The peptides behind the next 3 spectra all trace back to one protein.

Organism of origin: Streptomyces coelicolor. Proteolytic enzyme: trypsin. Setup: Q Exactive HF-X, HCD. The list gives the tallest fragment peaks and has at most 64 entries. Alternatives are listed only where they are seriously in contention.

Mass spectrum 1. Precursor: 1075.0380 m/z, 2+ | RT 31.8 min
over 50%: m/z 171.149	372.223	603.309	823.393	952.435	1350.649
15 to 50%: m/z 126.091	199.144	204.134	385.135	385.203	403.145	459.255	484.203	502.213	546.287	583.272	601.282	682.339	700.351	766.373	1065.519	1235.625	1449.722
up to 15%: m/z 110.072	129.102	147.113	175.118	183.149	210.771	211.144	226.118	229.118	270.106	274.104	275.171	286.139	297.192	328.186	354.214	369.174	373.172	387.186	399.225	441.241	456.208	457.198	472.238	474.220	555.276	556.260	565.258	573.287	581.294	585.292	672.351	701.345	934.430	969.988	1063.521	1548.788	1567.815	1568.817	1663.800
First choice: VVEGTDVVDK[+42.0106]IEGYGSSPAGK
Chance of being right: 99%
Could also be: none in contention
Ion assignments: y1 147.113; y2 204.134; y3 275.171; y4 372.223; y5 459.255; y6 546.287; y7 603.309; y8 766.373; y9 823.393; y10 952.435; y11 1065.519; y12 1235.625; y13 1350.649; y14 1449.722; y15 1548.788; y16 1663.800; b2 199.144; b3 328.186; b4 385.203; b6 601.282; b7 700.351; y1-H2O 129.102; y4-H2O 354.214; y5-H2O 441.241; y7-H2O 585.292; y10-H2O 934.430; b6-H2O 583.272; b7-H2O 682.339; a2 171.149; a6 573.287; a7 672.351; internal-PAG 226.118; internal-VE 229.118; internal-GTD 274.104; internal-DK[+42.0106] 286.139; internal-GTDV 373.172; internal-VEGT 387.186; internal-DK[+42.0106]I 399.225; internal-EGTD 403.145; imm K(ac)-NH3 126.091

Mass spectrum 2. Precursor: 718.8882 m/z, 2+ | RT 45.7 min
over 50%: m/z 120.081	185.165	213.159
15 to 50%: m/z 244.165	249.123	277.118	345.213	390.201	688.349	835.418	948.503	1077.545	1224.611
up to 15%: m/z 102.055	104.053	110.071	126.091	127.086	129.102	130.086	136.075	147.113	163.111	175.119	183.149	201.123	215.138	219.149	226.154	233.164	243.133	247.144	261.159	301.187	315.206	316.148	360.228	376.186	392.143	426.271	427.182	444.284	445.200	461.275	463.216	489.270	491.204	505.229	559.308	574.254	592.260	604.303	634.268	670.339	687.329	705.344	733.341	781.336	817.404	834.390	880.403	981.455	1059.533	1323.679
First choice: IVFELFEDVTPK
Chance of being right: 99%
Could also be: none in contention
Ion assignments: y1 147.113; y2 244.165; y3 345.213; y4 444.284; y5 559.308; y6 688.349; y7 835.418; y8 948.503; y9 1077.545; y10 1224.611; y11 1323.679; b2 213.159; b3 360.228; b4 489.270; y1-H2O 129.102; y1-NH3 130.086; y2-H2O 226.154; y4-H2O 426.271; y6-H2O 670.339; y7-H2O 817.404; y9-H2O 1059.533; a2 185.165; a4 461.275; internal-VT 201.123; internal-EL-CO 215.138; internal-VF-CO 219.149; internal-LF-CO 233.164; internal-EL 243.133; internal-VF 247.144; internal-FE-CO 249.123; internal-LF 261.159; internal-FE 277.118; internal-DVT 316.148; internal-VFE 376.186; internal-FEL 390.201; internal-FED 392.143; internal-LFED 505.229; imm E 102.055; imm F 120.081

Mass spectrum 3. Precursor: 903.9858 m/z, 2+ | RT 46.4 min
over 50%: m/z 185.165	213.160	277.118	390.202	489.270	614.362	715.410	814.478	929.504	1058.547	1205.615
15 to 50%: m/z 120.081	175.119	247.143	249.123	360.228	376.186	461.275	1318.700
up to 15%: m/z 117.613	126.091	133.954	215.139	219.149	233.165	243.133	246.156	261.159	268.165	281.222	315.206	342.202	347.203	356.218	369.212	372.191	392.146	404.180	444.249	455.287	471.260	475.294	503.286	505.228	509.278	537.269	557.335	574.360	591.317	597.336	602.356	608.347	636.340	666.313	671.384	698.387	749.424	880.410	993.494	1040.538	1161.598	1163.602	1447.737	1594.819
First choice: IVFELFEDVTPK[+42.0106]TAR
Chance of being right: 99%
Could also be: none in contention
Ion assignments: y1 175.119; y2 246.156; y3 347.203; y5 614.362; y6 715.410; y7 814.478; y8 929.504; y9 1058.547; y10 1205.615; y11 1318.700; y12 1447.737; y13 1594.819; b2 213.160; b3 360.228; b4 489.270; b5 602.356; b6 749.424; b8 993.494; y5-NH3 597.336; y6-NH3 698.387; y9-H2O 1040.538; b4-H2O 471.260; a2 185.165; a4 461.275; a5 574.360; internal-EL-CO 215.139; internal-VF-CO 219.149; internal-LF-CO 233.165; internal-EL 243.133; internal-VF 247.143; internal-FE-CO 249.123; internal-LF 261.159; internal-PK[+42.0106] 268.165; internal-FE 277.118; internal-TPK[+42.0106] 369.212; internal-FEL-H2O 372.191; internal-VFE 376.186; internal-FEL 390.202; internal-FED 392.146; internal-LFED 505.228; internal-FELF 537.269; imm F 120.081; imm K(ac)-NH3 126.091

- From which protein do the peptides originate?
  Peptidyl-prolyl cis-trans isomerase (cypH, Q93J09).

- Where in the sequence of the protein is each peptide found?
  IVFELFEDVTPK (20-31), IVFELFEDVTPKTAR (20-34), VVEGTDVVDKIEGYGSSPAGK (132-152).

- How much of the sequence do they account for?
  36 of the 165 residues, or 22%.